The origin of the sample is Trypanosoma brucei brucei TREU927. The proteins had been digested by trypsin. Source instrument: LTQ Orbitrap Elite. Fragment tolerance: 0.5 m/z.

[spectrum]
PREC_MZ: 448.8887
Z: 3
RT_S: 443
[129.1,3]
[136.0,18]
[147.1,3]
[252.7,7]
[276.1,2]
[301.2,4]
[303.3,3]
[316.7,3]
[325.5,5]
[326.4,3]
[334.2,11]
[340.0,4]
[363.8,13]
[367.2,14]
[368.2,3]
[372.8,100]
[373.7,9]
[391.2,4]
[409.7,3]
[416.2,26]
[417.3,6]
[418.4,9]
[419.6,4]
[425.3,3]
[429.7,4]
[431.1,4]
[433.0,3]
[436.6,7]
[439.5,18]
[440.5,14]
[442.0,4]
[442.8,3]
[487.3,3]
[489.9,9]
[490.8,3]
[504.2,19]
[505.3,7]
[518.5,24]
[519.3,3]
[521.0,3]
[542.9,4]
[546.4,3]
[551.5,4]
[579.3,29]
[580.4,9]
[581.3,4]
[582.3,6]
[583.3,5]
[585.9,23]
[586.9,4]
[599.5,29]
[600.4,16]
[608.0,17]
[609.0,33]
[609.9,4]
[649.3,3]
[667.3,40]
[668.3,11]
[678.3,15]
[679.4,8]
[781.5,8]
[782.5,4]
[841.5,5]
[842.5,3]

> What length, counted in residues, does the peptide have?
10 residues.

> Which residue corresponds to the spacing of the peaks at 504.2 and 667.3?
Subtraction gives 163.1, which matches the residue mass of tyrosine (Y) (163.1).

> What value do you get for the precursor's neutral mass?
By the relation M = (m/z − 1.00728) × 3, M is 1343.644 Da.

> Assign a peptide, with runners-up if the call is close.
#1 RVC[Carbamidomethyl]YVYHGYK - high, 99%

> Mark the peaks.
- y5, 667.3
- b4, 579.3
- b3, 416.2
- b8(2+), 518.5
- y4, 504.2
- Y immonium, 136.0
- b5, 678.3
- y3, 367.2
- y8(3+), 363.8
- y5(2+), 334.2
- y5+i, 668.3
- b4+i, 580.4
- b7(2+), 489.9
- b5+i, 679.4
- y4+i, 505.3
- y4(2+), 252.7
- b3+i, 417.3
- b6, 841.5
- y1, 147.1
- y3+i, 368.2
- b6+i, 842.5

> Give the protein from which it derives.
60S ribosomal protein L35A, putative (Tb04.1H19.150, Q584G9), residues 79 to 88.